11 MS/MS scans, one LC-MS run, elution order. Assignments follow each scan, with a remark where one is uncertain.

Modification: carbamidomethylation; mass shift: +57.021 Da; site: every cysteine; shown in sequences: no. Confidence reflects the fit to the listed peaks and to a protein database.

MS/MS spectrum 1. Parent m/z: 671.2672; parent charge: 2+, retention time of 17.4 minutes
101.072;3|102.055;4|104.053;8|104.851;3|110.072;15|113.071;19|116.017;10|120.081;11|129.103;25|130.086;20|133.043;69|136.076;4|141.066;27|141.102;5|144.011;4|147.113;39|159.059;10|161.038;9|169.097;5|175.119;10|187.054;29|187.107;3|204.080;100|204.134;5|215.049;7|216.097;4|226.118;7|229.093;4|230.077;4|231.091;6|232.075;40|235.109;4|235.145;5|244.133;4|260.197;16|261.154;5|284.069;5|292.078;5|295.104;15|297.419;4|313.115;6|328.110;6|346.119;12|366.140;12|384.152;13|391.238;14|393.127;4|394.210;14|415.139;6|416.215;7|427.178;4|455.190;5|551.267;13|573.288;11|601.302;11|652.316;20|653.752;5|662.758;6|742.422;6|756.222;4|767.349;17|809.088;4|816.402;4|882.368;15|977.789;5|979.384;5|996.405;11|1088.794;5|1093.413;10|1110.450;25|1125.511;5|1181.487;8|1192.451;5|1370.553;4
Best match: CANNDDTCMLK
Chance of being right: 99%
Lower-ranked matches: none in contention
Elemental formula: C50H84N16O21S3
Calculated mass: 1340.5159 Da
Precursor error: +2.9 ppm
Bonds covered: 10 of 10
Assignments: 147.113 y1 | 260.197 y2 | 391.238 y3 | 551.267 y4 | 652.316 y5 | 767.349 y6 | 882.368 y7 | 996.405 y8 | 1110.450 y9 | 1181.487 y10 | 232.075 b2 | 346.119 b3 | 129.103 y1-H2O | 130.086 y1-NH3 | 979.384 y8-NH3 | 328.110 b3-H2O | 133.043 a1 | 204.080 a2 | 662.758 p-NH3^2 | 229.093 NN internal | 230.077 ND internal | 292.078 CM internal | 393.127 TCM internal | 104.053 immonium M

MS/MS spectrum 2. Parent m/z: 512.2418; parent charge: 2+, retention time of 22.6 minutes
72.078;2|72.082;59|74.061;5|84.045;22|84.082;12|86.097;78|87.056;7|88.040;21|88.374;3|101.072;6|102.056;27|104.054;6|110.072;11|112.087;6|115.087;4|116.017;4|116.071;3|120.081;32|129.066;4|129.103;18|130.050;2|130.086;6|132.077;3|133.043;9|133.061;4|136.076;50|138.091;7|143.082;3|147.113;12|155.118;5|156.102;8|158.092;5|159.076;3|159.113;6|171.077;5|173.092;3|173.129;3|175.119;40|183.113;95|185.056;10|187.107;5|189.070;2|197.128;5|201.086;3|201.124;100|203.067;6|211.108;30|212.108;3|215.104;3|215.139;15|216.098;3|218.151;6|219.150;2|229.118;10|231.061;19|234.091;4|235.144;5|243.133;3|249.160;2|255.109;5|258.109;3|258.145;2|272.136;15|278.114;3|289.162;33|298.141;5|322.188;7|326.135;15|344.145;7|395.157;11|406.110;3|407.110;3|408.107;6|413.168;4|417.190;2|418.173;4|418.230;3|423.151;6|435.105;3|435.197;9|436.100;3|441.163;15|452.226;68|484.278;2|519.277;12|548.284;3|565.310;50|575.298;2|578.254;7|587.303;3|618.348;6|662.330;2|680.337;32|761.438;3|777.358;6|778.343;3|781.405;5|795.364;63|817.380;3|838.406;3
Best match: EVDDLYNR
Chance of being right: 99%
Lower-ranked matches: none in contention
Elemental formula: C43H66N12O17
Calculated mass: 1022.4669 Da
Precursor error: +2.1 ppm
Bonds covered: 6 of 7
Assignments: 175.119 y1 | 289.162 y2 | 452.226 y3 | 565.310 y4 | 680.337 y5 | 795.364 y6 | 229.118 b2 | 344.145 b3 | 158.092 y1-NH3 | 272.136 y2-NH3 | 435.197 y3-NH3 | 548.284 y4-NH3 | 662.330 y5-H2O | 777.358 y6-H2O | 778.343 y6-NH3 | 211.108 b2-H2O | 326.135 b3-H2O | 441.163 b4-H2O | 102.056 a1 | 201.124 a2 | 187.107 VD-CO internal | 203.067 DD-CO internal | 215.104 VD internal | 231.061 DD internal | 278.114 YN internal | 72.082 immonium V | 84.045 immonium E-H2O | 86.097 immonium L/I | 87.056 immonium N | 88.040 immonium D | 112.087 immonium R-NH3 | 136.076 immonium Y

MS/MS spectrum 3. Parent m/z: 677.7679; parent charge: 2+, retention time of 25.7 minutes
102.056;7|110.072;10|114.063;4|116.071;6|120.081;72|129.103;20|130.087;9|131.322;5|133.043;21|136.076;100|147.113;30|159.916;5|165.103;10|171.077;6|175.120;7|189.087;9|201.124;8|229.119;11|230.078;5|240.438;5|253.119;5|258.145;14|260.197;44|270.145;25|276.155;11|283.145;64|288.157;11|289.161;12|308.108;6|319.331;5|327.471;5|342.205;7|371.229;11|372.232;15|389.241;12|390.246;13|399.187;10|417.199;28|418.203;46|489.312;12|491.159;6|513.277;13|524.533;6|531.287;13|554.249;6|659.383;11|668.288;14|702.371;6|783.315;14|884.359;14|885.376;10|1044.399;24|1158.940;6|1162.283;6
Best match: YFCTDNYDEK
Chance of being right: 99%
Lower-ranked matches: none in contention
Elemental formula: C59H79N13O22S
Calculated mass: 1353.5183 Da
Precursor error: +2.2 ppm
Bonds covered: 7 of 9
Assignments: 147.113 y1 | 276.155 y2 | 554.249 y4 | 668.288 y5 | 783.315 y6 | 884.359 y7 | 1044.399 y8 | 129.103 y1-H2O | 130.087 y1-NH3 | 258.145 y2-H2O | 283.145 a2 | 230.078 DN internal | 308.108 FC internal | 102.056 immonium E | 120.081 immonium F | 133.043 immonium C(cam) | 136.076 immonium Y

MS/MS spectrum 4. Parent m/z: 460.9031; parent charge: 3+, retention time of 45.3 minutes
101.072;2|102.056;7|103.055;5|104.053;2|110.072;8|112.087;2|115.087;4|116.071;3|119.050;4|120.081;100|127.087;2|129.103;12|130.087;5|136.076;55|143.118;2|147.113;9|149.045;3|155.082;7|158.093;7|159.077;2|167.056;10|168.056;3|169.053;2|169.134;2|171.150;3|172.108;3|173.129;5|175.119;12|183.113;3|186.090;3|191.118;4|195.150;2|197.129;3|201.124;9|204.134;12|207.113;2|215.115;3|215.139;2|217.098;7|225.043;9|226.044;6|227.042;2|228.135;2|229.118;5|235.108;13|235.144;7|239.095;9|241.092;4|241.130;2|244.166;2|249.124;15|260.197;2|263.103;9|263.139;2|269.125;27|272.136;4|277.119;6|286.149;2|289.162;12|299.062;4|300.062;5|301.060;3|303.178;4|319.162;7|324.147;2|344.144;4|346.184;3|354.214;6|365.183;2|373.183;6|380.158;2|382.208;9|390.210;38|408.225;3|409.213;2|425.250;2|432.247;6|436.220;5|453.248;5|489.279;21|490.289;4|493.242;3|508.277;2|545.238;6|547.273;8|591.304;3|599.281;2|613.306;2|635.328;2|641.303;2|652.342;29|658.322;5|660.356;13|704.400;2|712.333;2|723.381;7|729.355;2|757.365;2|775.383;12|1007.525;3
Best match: FEPGNLAYVTGGR
Chance of being right: 99%
Lower-ranked matches: none in contention
Elemental formula: C62H93N17O19
Calculated mass: 1379.6834 Da
Precursor error: +3.0 ppm
Bonds covered: 9 of 12
Assignments: 175.119 y1 | 289.162 y3 | 390.210 y4 | 489.279 y5 | 652.342 y6 | 723.381 y7 | 1007.525 y10 | 277.119 b2 | 545.238 b5 | 658.322 b6 | 729.355 b7 | 158.093 y1-NH3 | 215.115 y2-NH3 | 272.136 y3-NH3 | 373.183 y4-NH3 | 712.333 b7-NH3 | 249.124 a2 | 127.087 PG-CO internal | 155.082 PG internal | 159.077 TG internal | 173.129 VT-CO internal | 183.113 VT-H2O internal | 201.124 VT internal | 207.113 AY-CO internal | 228.135 NL internal | 235.108 AY internal | 235.144 YV-CO internal | 263.139 YV internal | 269.125 PGN internal | 382.208 PGNL internal | 453.248 PGNLA internal | 102.056 immonium E | 112.087 immonium R-NH3 | 120.081 immonium F | 136.076 immonium Y

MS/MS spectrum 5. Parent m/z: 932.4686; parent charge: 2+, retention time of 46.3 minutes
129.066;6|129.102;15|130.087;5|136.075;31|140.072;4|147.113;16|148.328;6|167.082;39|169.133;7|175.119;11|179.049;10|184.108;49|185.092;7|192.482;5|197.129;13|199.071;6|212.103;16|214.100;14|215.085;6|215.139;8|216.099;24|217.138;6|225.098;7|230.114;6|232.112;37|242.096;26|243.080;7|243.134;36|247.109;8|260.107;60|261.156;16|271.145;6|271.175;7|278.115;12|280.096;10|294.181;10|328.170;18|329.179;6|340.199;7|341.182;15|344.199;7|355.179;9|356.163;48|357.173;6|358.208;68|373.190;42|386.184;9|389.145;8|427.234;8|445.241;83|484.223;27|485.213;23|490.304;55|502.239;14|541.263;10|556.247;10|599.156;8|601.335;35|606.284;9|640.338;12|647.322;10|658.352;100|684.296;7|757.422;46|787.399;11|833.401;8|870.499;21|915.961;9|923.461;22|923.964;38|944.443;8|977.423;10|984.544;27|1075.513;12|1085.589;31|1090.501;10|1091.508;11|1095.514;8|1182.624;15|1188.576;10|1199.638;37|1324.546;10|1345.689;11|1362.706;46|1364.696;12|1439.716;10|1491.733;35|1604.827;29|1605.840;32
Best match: QMLEYNTNLVGGVSPNK
Chance of being right: 99%
Lower-ranked matches: none in contention
Elemental formula: C80H130N22O27S
Calculated mass: 1862.9196 Da
Precursor error: +1.6 ppm
Bonds covered: 14 of 16
Assignments: 147.113 y1 | 261.156 y2 | 358.208 y3 | 445.241 y4 | 601.335 y6 | 658.352 y7 | 757.422 y8 | 870.499 y9 | 984.544 y10 | 1085.589 y11 | 1199.638 y12 | 1362.706 y13 | 1491.733 y14 | 1604.827 y15 | 260.107 b2 | 373.190 b3 | 502.239 b4 | 129.102 y1-H2O | 130.087 y1-NH3 | 340.199 y3-H2O | 341.182 y3-NH3 | 427.234 y4-H2O | 640.338 y7-H2O | 1182.624 y12-NH3 | 1345.689 y13-NH3 | 242.096 b2-H2O | 243.080 b2-NH3 | 355.179 b3-H2O | 356.163 b3-NH3 | 484.223 b4-H2O | 485.213 b4-NH3 | 1090.501 b9-NH3 | 1188.576 b10-H2O | 232.112 a2 | 923.461 p-H2O^2 | 923.964 p-NH3^2 | 167.082 SP-H2O internal | 184.108 PN-CO internal | 185.092 SP internal | 212.103 PN internal | 215.139 LE-CO internal | 216.099 NT internal | 243.134 LE internal | 278.115 YN internal | 329.179 TNL internal | 136.075 immonium Y | 1091.508 b9-NH3 M+1 | 1605.840 y15 M+1

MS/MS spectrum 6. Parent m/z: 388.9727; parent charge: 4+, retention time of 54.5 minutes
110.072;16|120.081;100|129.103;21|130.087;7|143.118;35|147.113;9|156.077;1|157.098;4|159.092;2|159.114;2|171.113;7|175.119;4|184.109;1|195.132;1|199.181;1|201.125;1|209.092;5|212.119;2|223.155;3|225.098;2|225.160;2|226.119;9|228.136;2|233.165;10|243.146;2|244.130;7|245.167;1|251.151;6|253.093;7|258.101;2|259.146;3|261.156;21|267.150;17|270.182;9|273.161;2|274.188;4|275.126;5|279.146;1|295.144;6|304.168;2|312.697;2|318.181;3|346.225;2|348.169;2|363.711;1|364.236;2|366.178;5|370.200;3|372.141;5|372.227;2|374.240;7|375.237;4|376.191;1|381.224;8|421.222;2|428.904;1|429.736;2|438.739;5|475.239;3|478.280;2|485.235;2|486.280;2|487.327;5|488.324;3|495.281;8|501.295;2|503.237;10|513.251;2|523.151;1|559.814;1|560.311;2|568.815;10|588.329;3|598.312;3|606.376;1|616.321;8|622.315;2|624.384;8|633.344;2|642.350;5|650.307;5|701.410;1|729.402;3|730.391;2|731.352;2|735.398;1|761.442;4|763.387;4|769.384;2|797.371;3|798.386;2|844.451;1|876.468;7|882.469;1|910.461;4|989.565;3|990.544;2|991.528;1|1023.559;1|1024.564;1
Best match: VGLFFLDHHLINK
Chance of being right: 99%
Lower-ranked matches: none in contention
Elemental formula: C75H113N19O17
Calculated mass: 1551.8562 Da
Precursor error: +3.5 ppm
Bonds covered: 11 of 12
Assignments: 147.113 y1 | 261.156 y2 | 374.240 y3 | 487.327 y4 | 624.384 y5 | 312.697 y5^2 | 761.442 y6 | 381.224 y6^2 | 876.468 y7 | 438.739 y7^2 | 495.281 y8^2 | 568.815 y9^2 | 642.350 y10^2 | 157.098 b2 | 270.182 b3 | 130.087 y1-NH3 | 243.146 y2-H2O | 244.130 y2-NH3 | 429.736 y7-H2O^2 | 486.280 y8-H2O^2 | 559.814 y9-H2O^2 | 633.344 y10-H2O^2 | 129.103 a2 | 143.118 GL-CO internal | 171.113 GL internal | 223.155 HL-CO internal | 225.098 DH-CO internal | 228.136 IN internal | 251.151 HL internal | 253.093 DH internal | 267.150 FF-CO internal | 275.126 HH internal | 295.144 FF internal | 318.181 GLF internal | 364.236 HLI internal | 366.178 LDH internal | 478.280 HLIN internal | 501.295 HHLI internal | 503.237 LDHH internal | 513.251 FLDH internal | 110.072 immonium H | 120.081 immonium F

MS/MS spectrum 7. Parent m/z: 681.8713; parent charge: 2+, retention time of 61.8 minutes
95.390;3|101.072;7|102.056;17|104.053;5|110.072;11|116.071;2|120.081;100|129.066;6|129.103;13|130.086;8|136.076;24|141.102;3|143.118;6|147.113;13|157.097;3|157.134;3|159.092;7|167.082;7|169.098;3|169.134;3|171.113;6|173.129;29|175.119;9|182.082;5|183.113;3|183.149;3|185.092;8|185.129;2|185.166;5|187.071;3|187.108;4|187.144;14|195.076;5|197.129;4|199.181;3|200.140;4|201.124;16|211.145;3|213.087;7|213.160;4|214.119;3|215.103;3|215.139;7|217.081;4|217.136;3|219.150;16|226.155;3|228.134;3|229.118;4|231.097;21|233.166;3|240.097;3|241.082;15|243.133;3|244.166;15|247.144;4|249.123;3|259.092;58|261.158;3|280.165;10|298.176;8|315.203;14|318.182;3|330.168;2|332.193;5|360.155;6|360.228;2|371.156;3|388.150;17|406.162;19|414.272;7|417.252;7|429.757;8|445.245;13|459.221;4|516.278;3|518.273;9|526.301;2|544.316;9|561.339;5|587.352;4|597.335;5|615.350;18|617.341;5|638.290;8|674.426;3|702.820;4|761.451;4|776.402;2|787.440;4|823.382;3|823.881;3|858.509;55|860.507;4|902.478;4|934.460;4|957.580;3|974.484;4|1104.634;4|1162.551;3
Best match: EEFVPSLFVAPK
Chance of being right: 99%
Lower-ranked matches: none in contention
Elemental formula: C66H99N13O18
Calculated mass: 1361.7231 Da
Precursor error: +3.6 ppm
Bonds covered: 11 of 11
Assignments: 147.113 y1 | 244.166 y2 | 315.203 y3 | 414.272 y4 | 561.339 y5 | 674.426 y6 | 761.451 y7 | 858.509 y8 | 429.757 y8^2 | 957.580 y9 | 1104.634 y10 | 617.341 y11^2 | 259.092 b2 | 406.162 b3 | 129.103 y1-H2O | 130.086 y1-NH3 | 226.155 y2-H2O | 298.176 y3-NH3 | 544.316 y5-NH3 | 241.082 b2-H2O | 388.150 b3-H2O | 102.056 a1 | 231.097 a2 | 141.102 AP-CO internal | 143.118 VA-CO internal | 157.097 PS-CO internal | 167.082 PS-H2O internal | 169.098 AP internal | 169.134 VP-CO internal | 171.113 VA internal | 173.129 SL-CO internal | 183.113 SL-H2O internal | 185.092 PS internal | 197.129 VP internal | 201.124 SL internal | 219.150 FV-CO internal | 233.166 LF-CO internal | 247.144 FV internal | 261.158 LF internal | 318.182 FVA internal | 360.228 LFV internal | 445.245 PSLF internal | 615.350 PSLFVA internal | 120.081 immonium F

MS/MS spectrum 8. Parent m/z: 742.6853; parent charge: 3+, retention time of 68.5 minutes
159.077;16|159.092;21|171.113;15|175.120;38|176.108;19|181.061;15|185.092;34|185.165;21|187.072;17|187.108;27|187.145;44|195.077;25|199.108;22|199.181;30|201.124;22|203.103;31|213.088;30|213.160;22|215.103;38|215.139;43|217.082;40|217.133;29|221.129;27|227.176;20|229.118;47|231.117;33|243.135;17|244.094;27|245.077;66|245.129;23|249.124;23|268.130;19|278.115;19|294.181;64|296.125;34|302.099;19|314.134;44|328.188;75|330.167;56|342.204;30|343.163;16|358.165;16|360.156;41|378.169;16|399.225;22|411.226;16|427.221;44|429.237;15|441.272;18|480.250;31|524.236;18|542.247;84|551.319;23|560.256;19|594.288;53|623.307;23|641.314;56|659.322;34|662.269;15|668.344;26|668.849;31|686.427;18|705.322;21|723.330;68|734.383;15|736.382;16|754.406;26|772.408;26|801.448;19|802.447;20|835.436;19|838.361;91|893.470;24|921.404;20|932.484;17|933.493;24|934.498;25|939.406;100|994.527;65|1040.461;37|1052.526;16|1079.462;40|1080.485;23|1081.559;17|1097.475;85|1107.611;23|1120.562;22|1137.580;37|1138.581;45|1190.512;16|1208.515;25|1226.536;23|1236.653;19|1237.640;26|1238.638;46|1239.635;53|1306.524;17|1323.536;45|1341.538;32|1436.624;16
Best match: ETTLDVLLDEGTTDENGEFK
Chance of being right: 99%
Lower-ranked matches: none in contention
Elemental formula: C94H148N22O40
Calculated mass: 2225.0223 Da
Precursor error: +5.3 ppm
Bonds covered: 12 of 19
Assignments: 294.181 y2 | 480.250 y4 | 594.288 y5 | 723.330 y6 | 838.361 y7 | 939.406 y8 | 1040.461 y9 | 1097.475 y10 | 1341.538 y12 | 560.256 b5 | 659.322 b6 | 772.408 b7 | 705.322 y6-H2O | 921.404 y8-H2O | 1079.462 y10-H2O | 1208.515 y11-H2O | 1323.536 y12-H2O | 662.269 y12-H2O^2 | 1436.624 y13-H2O | 213.088 b2-H2O | 314.134 b3-H2O | 427.221 b4-H2O | 542.247 b5-H2O | 641.314 b6-H2O | 754.406 b7-H2O | 203.103 a2 | 302.099 DEG internal | 328.188 LDV internal | 330.167 TLD internal | 342.204 LLD internal | 429.237 TLDV internal | 441.272 LDVL internal

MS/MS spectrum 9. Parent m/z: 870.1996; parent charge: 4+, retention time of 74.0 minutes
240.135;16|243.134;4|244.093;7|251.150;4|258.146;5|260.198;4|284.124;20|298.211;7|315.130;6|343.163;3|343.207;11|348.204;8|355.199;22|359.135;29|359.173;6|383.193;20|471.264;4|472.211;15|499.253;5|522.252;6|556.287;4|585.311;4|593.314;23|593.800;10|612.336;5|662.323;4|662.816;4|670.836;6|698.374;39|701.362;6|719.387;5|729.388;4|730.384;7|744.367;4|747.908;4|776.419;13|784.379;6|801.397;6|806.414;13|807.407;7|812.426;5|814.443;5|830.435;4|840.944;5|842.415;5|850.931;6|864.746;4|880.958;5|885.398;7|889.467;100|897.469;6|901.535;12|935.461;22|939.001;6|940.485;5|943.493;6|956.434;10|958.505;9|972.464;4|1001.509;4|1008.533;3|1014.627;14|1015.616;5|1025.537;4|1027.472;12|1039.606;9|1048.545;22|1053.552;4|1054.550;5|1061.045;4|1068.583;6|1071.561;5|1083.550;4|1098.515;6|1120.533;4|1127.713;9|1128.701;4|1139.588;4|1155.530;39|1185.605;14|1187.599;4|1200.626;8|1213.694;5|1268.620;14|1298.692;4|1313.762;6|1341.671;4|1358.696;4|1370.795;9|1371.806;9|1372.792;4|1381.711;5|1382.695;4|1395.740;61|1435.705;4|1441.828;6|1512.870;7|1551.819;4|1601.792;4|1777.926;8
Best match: EKPNFLTQLESAENVPEGVPLHLESTFQPAR
Chance of being right: 99%
Lower-ranked matches: none in contention
Elemental formula: C155H241N41O50
Calculated mass: 3476.7576 Da
Precursor error: +3.4 ppm
Bonds covered: 22 of 30
Assignments: 343.207 y3 | 471.264 y4 | 719.387 y6 | 806.414 y7 | 935.461 y8 | 1048.545 y9 | 1185.605 y10 | 593.314 y10^2 | 1298.692 y11 | 1395.740 y12 | 698.374 y12^2 | 747.908 y13^2 | 1551.819 y14 | 776.419 y14^2 | 840.944 y15^2 | 1777.926 y16 | 889.467 y16^2 | 939.001 y17^2 | 1139.588 y21^2 | 258.146 b2 | 355.199 b3 | 729.388 b6 | 830.435 b7 | 958.505 b8 | 1200.626 b10 | 1358.696 b12 | 744.367 b13^2 | 1601.792 b14 | 801.397 b14^2 | 850.931 b15^2 | 880.958 y16-NH3^2 | 240.135 b2-H2O | 812.426 b7-H2O | 940.485 b8-H2O | 1054.550 b9-NH3 | 1341.671 b12-NH3 | 842.415 b15-NH3^2 | 243.134 LE internal | 244.093 EN internal | 251.150 LH internal | 284.124 PEG internal | 315.130 AEN internal | 343.163 ENV internal | 348.204 PLH internal | 359.173 PNF internal | 383.193 VPEG internal | 701.362 PNFLTQ internal
Looks chimeric with: DGWLIGAAATFDSSSNK [z=2] - 359.135 b3 | 522.252 y5 | 885.398 y8 | 956.434 y9 | 1027.472 y10 | 1098.515 y11 | 1155.530 y12 | 1268.620 y13

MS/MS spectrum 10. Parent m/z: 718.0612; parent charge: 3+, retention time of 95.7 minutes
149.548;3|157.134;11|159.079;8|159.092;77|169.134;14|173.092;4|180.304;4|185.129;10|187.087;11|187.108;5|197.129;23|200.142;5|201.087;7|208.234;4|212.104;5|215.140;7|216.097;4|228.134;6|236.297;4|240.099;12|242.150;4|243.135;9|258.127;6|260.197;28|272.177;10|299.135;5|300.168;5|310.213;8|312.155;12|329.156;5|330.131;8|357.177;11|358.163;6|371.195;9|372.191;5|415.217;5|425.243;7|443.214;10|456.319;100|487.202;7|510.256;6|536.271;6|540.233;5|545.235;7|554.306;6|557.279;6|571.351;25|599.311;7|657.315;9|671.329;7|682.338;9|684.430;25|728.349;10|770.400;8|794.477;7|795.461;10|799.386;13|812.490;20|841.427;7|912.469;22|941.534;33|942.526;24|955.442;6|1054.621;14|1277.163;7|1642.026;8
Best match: IAEELDVAAWLEQIDPVIK
Chance of being right: 99%
Lower-ranked matches: none in contention
Elemental formula: C99H158N22O31
Calculated mass: 2151.1463 Da
Precursor error: +7.2 ppm
Bonds covered: 13 of 18
Assignments: 260.197 y2 | 456.319 y4 | 571.351 y5 | 684.430 y6 | 812.490 y7 | 941.534 y8 | 1054.621 y9 | 185.129 b2 | 443.214 b4 | 671.329 b6 | 770.400 b7 | 841.427 b8 | 912.469 b9 | 794.477 y7-H2O | 795.461 y7-NH3 | 157.134 a2 | 415.217 a4 | 169.134 PV-CO internal | 173.092 AE-CO internal | 197.129 PV internal | 201.087 AE internal | 215.140 EL-CO internal | 242.150 QI internal | 243.135 EL internal | 310.213 PVI internal | 312.155 DPV internal | 330.131 AEE internal | 357.177 QID internal | 358.163 ELD internal | 371.195 LEQ internal | 425.243 IDPV internal | 487.202 EELD internal | 159.092 immonium W

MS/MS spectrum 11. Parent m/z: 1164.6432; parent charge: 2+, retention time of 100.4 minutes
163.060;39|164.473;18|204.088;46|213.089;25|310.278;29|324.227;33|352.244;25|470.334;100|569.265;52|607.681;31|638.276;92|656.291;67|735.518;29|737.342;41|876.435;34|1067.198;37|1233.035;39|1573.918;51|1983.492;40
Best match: [-17.0265]-QLETNSVSTALITQEFLPLLK
Chance of being right: 60%
Lower-ranked matches: none of these, probability 40%
Assignments: 470.334 y4 | 1573.918 y14 | 569.265 b5 | 656.291 b6 | 638.276 b6-H2O | 737.342 b7-H2O | 324.227 LPL internal

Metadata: Cleaved with trypsin. Peptide fragmentation: HCD.